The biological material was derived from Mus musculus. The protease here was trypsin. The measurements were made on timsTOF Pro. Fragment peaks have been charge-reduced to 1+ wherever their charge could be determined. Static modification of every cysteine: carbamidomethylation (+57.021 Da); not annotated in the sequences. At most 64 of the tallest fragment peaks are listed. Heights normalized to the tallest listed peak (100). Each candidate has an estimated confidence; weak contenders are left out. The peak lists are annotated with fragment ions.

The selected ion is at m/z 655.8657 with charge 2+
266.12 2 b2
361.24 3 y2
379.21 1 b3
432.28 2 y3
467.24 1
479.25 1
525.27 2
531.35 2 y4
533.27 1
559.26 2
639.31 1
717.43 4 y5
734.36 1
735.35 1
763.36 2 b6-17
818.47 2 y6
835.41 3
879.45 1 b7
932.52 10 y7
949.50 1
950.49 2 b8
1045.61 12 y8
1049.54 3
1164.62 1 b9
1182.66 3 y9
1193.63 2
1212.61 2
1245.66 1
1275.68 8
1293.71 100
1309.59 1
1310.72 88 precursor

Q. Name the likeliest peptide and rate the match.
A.
- QHINTWVAK(+86.04)K: very likely, 90%

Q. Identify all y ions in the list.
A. y2, y3, y4, y5, y6, y7, y8 and y9.

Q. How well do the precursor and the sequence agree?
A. Since the calculated m/z is 655.8644, the error works out to +2.0 ppm.

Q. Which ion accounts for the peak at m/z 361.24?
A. The peak at m/z 361.24 is the ion y2, which here means the last 2 residues (KK), charge 1+.